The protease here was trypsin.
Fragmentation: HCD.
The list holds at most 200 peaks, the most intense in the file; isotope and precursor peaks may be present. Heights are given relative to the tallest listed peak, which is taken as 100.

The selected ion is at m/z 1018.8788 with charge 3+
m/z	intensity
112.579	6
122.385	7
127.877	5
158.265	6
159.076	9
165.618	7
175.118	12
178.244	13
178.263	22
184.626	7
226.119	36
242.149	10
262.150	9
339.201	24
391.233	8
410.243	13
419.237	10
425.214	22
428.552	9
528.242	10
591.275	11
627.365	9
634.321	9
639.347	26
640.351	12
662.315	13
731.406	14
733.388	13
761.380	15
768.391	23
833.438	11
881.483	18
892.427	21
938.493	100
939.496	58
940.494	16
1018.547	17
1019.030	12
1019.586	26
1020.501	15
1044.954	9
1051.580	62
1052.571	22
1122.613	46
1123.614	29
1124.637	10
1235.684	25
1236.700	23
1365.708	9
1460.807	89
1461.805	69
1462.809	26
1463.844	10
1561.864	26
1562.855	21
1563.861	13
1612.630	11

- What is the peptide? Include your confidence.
  GEFTGVAVASFLQSVTPQLALGLETLYSR (near certain)

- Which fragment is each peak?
  159.076 -> a2, 175.118 -> y1, 226.119 -> int(PQ), 242.149 -> int(LQ), 262.150 -> y2, 339.201 -> int(PQL), 410.243 -> int(PQLA), 425.214 -> y3, 591.275 -> b6, 634.321 -> a7, 639.347 -> y5, 640.351 -> y5 isotope, 662.315 -> b7, 733.388 -> a8, 761.380 -> b8, 768.391 -> y6, 881.483 -> y7, 938.493 -> y8, 939.496 -> y8 isotope, 940.494 -> y8 2nd isotope, 1051.580 -> y9, 1122.613 -> y10, 1123.614 -> y10 isotope, 1235.684 -> y11, 1460.807 -> y13, 1461.805 -> y13 isotope, 1462.809 -> y13 2nd isotope, 1561.864 -> y14, 1562.855 -> y14 isotope, 1563.861 -> y14 2nd isotope

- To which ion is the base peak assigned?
  m/z: 938.493 | Ion: y8 | Description: the last 8 residues (GLETLYSR), charge 1+

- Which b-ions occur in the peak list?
  b6, b7 and b8.

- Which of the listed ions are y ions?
  y1, y2, y3, y5, y6, y7, y8, y9, y10, y11, y13 and y14.

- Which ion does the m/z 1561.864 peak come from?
  The ion at m/z 1561.864 is y14, corresponding to the last 14 residues (TPQLALGLETLYSR), charge 1+.